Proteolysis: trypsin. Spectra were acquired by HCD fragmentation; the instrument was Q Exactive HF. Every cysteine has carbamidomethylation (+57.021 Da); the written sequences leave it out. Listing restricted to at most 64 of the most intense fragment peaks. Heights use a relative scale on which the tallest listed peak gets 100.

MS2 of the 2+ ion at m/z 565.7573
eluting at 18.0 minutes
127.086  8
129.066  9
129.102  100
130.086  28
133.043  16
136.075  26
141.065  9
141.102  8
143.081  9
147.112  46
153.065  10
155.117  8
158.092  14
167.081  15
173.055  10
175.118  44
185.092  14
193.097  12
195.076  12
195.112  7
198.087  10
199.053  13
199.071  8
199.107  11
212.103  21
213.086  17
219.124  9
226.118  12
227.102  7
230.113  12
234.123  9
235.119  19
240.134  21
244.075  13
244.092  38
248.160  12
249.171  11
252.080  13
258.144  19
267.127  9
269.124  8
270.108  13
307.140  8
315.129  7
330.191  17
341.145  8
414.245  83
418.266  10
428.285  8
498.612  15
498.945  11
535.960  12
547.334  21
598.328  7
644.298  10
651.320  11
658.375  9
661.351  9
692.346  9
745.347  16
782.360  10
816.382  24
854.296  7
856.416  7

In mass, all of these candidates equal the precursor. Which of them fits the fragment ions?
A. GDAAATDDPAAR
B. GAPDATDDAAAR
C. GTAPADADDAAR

A
The matched b and y ions number 8 for A, 4 for B and 2 for C.

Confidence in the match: 99%
Peak identities: 158.092 y1-NH3, 173.055 b2, 175.118 y1, 240.134 internal PAA, 244.092 b3, 315.129 b4, 414.245 y4, 644.298 y6, 745.347 y7, 816.382 y8